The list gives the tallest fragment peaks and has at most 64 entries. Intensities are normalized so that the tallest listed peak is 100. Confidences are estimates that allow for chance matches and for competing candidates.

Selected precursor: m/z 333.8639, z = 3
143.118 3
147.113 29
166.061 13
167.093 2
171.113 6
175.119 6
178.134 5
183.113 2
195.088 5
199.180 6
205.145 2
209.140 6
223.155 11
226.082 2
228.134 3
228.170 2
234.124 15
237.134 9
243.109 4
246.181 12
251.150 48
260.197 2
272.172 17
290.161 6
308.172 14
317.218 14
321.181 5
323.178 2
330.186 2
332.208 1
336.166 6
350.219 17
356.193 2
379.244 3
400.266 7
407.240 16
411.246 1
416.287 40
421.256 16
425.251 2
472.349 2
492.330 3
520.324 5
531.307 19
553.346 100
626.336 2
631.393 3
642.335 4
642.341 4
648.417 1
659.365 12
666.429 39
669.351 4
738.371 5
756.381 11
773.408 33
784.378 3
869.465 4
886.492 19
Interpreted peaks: 175.119: y1, 199.180: a2, 272.172: y2, 330.186: y5 2+, 356.193: b6-NH3 2+, 400.266: y3, 531.307: y4, 642.341: y5-NH3, 659.365: y5, 756.381: y6-NH3, 773.408: y6, 869.465: y7-NH3, 886.492: y7
Rank 1: IINQMKPR (prob. 0.99)
Formula: C43H78N14O11S | Source protein: Cleavage and polyadenylation specificity factor subunit 2 (Cpsf2, O35218) | Position in protein: 552-559 | Precursor neutral mass: 998.570 Da

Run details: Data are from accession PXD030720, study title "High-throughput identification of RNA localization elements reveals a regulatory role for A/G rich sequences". Taxonomy: Mus musculus. Recorded for this sample: material: RNA pull-down eluate from differentiated neuronal cell lysate; extract: desthiobiotinylated RNA affinity purification. Proteins were cut into peptides with trypsin. The instrument used was Q Exactive HF. Note that fragments of known charge are reported as if singly charged.